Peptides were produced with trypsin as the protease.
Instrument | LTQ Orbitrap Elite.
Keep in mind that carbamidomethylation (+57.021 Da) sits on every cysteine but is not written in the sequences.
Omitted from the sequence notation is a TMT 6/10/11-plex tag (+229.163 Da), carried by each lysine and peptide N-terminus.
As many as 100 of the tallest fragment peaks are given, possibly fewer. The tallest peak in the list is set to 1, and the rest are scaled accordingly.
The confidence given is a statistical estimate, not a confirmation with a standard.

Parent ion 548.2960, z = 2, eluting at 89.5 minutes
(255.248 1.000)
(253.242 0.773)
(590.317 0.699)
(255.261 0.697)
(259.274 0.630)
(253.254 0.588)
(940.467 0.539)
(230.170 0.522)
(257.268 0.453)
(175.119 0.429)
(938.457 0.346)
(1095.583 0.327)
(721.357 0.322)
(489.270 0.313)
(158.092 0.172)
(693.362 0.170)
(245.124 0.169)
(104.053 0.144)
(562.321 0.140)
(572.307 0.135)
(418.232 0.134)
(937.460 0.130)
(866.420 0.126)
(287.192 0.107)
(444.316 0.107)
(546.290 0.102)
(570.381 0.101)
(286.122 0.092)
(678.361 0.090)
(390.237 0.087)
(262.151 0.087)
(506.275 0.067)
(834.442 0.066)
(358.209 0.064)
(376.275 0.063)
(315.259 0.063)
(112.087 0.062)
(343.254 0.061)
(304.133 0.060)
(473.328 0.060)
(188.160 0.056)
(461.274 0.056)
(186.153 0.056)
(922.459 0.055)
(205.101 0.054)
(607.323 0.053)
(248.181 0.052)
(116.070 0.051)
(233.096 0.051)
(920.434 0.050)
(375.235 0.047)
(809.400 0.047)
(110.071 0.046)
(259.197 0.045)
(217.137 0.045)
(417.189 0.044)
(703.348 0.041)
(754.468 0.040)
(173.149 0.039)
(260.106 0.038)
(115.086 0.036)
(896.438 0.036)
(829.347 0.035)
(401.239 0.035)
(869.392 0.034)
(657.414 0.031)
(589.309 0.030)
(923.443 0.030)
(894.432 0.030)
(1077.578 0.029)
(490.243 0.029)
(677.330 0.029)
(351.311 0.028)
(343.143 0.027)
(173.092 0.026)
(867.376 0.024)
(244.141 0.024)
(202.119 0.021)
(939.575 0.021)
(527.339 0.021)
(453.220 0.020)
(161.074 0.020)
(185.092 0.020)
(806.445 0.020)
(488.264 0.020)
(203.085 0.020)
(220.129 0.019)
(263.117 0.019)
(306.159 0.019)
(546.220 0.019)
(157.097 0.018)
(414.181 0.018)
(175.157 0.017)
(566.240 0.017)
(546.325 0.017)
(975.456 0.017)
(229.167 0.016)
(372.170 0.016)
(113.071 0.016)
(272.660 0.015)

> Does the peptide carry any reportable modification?
No, nothing to report.

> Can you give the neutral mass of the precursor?
1094.577 Da [(m/z − 1.00728) × 2].

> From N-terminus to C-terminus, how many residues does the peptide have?
Length: 8 residues.

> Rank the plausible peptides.
GMATMLSR - 99%

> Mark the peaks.
175.119 y1, 262.151 y2, 375.235 y3, 506.275 y4, 607.323 y5, 678.361 y6, 809.400 y7, 287.192 b1, 418.232 b2, 489.270 b3, 590.317 b4, 721.357 b5, 834.442 b6, 158.092 y1-NH3, 244.141 y2-H2O, 245.124 y2-NH3, 358.209 y3-NH3, 488.264 y4-H2O, 589.309 y5-H2O, 572.307 b4-H2O, 703.348 b5-H2O, 259.197 a1, 390.237 a2, 461.274 a3, 562.321 a4, 693.362 a5, 806.445 a6, 1095.583 prec, 286.122 int. MAT-H2O, 304.133 int. MAT, 104.053 M immonium, 112.087 R-NH3 immonium, 230.170 intact tag

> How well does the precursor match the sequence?
m/z (calc) = 548.2962; error = -0.4 ppm.

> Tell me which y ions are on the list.
y1, y2, y3, y4, y5, y6 and y7.